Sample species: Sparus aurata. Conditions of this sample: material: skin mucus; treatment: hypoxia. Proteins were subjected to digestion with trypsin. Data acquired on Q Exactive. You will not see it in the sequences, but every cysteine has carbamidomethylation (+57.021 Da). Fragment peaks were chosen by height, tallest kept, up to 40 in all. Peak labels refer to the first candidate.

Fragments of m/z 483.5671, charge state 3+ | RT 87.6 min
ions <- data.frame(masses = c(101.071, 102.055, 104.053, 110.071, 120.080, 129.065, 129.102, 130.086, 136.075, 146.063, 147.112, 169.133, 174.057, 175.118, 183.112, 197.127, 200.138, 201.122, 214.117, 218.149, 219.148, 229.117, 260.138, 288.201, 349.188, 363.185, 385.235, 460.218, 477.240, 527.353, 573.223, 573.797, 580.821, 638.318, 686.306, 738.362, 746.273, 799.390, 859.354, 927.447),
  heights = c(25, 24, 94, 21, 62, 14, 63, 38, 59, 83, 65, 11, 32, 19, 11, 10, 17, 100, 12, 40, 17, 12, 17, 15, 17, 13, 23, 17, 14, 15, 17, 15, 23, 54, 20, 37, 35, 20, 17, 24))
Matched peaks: 147.112 [y1 +K], 218.149 [y2 +A], 349.188 [y3 +M], 573.797 [y10 2+], 638.318 [y11 2+ +E], 174.057 [b1 +[Acetyl]-M], 746.273 [b6], 859.354 [b7 +L], 129.102 [y1-H2O], 130.086 [y1-NH3], 200.138 [y2-H2O], 201.122 [y2-NH3], 460.218 [y4-NH3], 146.063 [a1], 229.117 [internal-DL], 101.071 [Imm-Q], 102.055 [Imm-E], 104.053 [Imm-M]
ID: [Acetyl]-MEDRGDLIQMAK
Assignment confidence: 0.99
Modified residues: acetylation on the N-terminus | Calculated monoisotopic mass: 1447.6799 Da | Backbone bonds with an ion: 7 of 11 | Observed mass: 1447.679 Da | Order not shown by the fragments: D3-D6, I8-Q9